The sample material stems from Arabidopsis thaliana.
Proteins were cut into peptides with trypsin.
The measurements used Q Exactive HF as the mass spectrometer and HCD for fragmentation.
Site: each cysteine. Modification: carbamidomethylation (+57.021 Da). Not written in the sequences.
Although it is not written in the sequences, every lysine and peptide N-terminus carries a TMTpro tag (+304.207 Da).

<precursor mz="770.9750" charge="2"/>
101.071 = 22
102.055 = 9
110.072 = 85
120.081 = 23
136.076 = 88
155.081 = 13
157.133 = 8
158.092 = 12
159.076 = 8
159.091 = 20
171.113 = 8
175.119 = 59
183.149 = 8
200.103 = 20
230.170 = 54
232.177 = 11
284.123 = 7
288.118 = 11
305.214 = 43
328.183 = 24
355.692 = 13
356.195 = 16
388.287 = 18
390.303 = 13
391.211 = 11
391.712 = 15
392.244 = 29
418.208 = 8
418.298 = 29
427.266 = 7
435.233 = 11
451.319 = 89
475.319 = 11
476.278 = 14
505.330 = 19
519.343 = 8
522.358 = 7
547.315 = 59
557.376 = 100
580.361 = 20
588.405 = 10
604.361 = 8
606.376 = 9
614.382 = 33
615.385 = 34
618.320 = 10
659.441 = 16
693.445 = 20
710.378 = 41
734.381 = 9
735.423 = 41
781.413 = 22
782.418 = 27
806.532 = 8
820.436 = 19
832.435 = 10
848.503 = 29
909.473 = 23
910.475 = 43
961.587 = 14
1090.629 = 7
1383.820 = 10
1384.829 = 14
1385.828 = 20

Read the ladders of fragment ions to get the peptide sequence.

Neutral precursor mass: 1539.935 Da, from m/z 770.9750 at charge 2+.

The y series goes from the C-terminus, and its starting value is water plus a proton (19.018):
y1 451.319: +432.301 = K(+304.21)
y2 580.361: +129.042 = E
y3 693.445: +113.084 = L/I
y4 806.532: +113.087 = L/I
Beyond the last y ion, up to the whole peptide (MH+): 734.41 = a stretch of undetermined residues

Series: b; read from: N-terminus; start: a proton (1.007):
b1 392.244: +391.237 = S with the terminal +304.21
b2 505.330: +113.086 = L/I
b3 606.376: +101.046 = T
b4 735.423: +129.047 = E
b5 848.503: +113.080 = L/I
b6 961.587: +113.084 = L/I
b7 1090.629: +129.042 = E
From: last b ion; to: whole peptide (MH+ - H2O); difference: 432.30 = K(+304.21)

The spectrum is assigned to SITEIIEK, calculated mass 1539.937 Da. The mass differences alone cannot distinguish L from I.

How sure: 0.99
Ion assignments:
mz,ion
102.055,imm. E
305.214,cleaved tag
392.244,b1
451.319,y1
505.330,b2
580.361,y2
606.376,b3
693.445,y3
735.423,b4
806.532,y4
848.503,b5
961.587,b6
1090.629,b7